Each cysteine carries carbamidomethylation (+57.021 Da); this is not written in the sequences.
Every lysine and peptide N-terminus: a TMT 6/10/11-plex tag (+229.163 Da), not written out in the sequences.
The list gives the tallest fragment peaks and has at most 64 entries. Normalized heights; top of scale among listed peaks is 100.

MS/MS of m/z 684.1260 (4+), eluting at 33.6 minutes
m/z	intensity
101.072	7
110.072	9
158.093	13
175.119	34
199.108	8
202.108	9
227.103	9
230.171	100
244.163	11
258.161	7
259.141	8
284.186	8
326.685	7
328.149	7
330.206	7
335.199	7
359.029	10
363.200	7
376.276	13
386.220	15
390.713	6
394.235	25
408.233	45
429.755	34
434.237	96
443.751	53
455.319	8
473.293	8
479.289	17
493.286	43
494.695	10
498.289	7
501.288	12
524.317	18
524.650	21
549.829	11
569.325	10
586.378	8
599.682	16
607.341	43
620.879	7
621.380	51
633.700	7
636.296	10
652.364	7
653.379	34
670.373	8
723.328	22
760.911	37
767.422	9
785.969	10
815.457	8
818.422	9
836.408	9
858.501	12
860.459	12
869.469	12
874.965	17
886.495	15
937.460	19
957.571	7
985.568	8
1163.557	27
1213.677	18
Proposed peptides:
* REATQAVLDKPETLSSDASTR, firm
Precursor mass error: +1.4 ppm
Explained intensity: 73%
Cleavages seen: 14 of 20
Measured neutral mass: 2732.475 Da
Interpreted peaks:
immonium Q 101.072
y1-17 158.093
y1 175.119
internal PE-28 199.108
internal PE 227.103
cleaved tag 230.171
b2^2 258.161
y2-17 259.141
internal PET 328.149
b4-18^2 335.199
y3 363.200
b5^2 408.233
y4 434.237
b6^2 443.751
internal KP 455.319
internal DK 473.293
b7^2 493.286
b2-17 498.289
b10^3 524.317
b10^3 13C 524.650
b8^2 549.829
b3-17 569.325
internal LDK 586.378
b12^3 599.682
b9^2 607.341
y6 636.296
b4-17 670.373
y7 723.328
y12^2 760.911
b17^3 767.422
b10^2 785.969
b5 815.457
y13^2 818.422
y8 836.408
a6 858.501
b6-17 869.469
y14^2 874.965
b6 886.495
y9 937.460
a7 957.571
b7 985.568
y11 1163.557
b9 1213.677

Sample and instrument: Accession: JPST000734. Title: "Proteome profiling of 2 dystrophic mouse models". The sample was sourced from Mus musculus. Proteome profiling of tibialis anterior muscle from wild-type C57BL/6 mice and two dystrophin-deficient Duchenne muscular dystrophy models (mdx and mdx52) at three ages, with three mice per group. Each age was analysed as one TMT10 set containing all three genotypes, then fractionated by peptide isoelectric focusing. Experimental condition: strain: C57BL/6 background; material: tibialis anterior muscle; health: mixed: healthy and Duchenne muscular dystrophy models; time: 80 weeks of age; multiplexed genotypes: wild type, mdx, mdx52 (3 mice each); fraction: IEF fraction 62. The sample was digested using trypsin. Note that the data were acquired on Q Exactive with HCD fragmentation.